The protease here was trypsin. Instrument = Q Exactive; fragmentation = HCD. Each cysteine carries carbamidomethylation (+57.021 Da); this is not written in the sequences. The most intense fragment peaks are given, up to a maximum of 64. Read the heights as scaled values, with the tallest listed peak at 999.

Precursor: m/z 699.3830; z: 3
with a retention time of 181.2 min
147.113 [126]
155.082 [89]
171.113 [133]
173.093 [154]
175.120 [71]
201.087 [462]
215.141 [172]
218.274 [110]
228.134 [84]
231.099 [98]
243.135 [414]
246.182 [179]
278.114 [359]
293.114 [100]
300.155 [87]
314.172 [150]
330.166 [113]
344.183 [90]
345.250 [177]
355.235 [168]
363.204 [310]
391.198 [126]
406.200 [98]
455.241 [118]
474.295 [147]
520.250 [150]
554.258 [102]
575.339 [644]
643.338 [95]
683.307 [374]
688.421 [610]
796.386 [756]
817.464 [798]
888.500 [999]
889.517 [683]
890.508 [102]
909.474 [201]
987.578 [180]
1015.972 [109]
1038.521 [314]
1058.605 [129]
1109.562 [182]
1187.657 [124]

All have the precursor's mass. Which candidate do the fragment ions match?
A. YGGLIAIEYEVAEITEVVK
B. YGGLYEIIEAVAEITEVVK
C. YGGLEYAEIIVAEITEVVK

B = YGGLYEIIEAVAEITEVVK. How many b and y ions does each candidate match? 12 for A, 19 for B and 14 for C.

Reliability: firm
Annotation: 147.11 -> y1, 171.11 -> internal GL, 173.09 -> internal EA-CO, 201.09 -> internal EA, 215.14 -> internal IT, 228.13 -> internal GGL, 231.10 -> internal TE, 243.14 -> internal EI, 246.18 -> y2, 278.11 -> b3, 293.11 -> internal YE, 300.16 -> internal EAV, 314.17 -> internal IEA, 330.17 -> internal TEV, 344.18 -> internal EIT, 345.25 -> y3, 363.20 -> a4, 391.20 -> b4, 406.20 -> internal LYE, 474.30 -> y4, 554.26 -> b5, 575.34 -> y5, 683.31 -> b6, 688.42 -> y6, 796.39 -> b7, 817.46 -> y7, 888.50 -> y8, 909.47 -> b8, 987.58 -> y9, 1038.52 -> b9, 1058.61 -> y10, 1109.56 -> b10, 1187.66 -> y11